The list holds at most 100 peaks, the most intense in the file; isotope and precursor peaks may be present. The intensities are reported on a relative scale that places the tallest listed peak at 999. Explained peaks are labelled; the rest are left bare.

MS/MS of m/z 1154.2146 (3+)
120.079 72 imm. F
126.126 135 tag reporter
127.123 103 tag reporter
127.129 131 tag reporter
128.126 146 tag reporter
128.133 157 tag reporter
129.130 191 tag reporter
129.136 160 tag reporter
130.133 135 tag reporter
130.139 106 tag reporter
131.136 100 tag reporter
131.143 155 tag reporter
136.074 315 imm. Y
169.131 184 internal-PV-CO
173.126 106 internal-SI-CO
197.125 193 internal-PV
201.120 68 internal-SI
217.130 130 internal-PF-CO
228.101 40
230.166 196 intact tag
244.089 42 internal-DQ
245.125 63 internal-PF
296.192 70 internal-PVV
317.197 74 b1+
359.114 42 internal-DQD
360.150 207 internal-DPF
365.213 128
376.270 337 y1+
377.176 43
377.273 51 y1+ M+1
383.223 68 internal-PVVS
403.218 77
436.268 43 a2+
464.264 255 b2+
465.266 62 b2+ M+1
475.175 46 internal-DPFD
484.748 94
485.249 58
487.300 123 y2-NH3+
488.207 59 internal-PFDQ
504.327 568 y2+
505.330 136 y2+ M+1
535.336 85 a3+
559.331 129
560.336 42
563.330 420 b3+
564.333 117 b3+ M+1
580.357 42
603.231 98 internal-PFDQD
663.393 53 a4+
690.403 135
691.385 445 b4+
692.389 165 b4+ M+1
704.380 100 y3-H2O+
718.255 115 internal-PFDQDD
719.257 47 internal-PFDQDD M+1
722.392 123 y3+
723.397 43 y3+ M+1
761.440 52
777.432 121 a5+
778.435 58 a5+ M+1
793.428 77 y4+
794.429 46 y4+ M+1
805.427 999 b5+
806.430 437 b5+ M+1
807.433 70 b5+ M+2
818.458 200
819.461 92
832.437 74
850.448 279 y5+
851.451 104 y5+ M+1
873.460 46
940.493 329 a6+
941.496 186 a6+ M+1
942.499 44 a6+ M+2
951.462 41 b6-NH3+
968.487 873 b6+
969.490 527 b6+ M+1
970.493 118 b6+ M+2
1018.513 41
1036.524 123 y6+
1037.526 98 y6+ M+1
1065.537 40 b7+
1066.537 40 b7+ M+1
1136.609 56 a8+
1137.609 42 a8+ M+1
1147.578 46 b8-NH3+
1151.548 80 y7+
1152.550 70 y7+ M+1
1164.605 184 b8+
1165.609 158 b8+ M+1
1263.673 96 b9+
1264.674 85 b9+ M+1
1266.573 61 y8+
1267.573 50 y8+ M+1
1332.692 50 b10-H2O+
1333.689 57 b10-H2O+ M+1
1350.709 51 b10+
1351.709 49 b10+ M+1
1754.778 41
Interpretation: (tmt)-SFVQNYPVVSIEDPFDQDDWGAW(diox)QK(tmt)
Certainty: 85%
Close rivals: something unlisted - 15%
Formula: C153[13C]8H228N34[15N]2O49
Precursor mass error: -12.9 ppm
Protein's organism: Mus musculus
Observed mass: 3459.622 Da

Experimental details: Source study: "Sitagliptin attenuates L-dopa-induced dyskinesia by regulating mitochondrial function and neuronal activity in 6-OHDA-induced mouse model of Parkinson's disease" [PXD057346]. The sample derives from Mus musculus. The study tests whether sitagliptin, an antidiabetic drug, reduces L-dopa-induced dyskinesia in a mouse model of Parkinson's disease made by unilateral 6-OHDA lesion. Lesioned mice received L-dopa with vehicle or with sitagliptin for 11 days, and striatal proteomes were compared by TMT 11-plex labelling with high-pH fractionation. Sample details: run type: fraction series; material: striatum; mixed conditions: vehicle + L-dopa and sitagliptin + L-dopa; fraction: fraction 03. The peptides result from digestion with trypsin. For these measurements the instrument was Orbitrap Exploris 240 and fragmentation was done by HCD.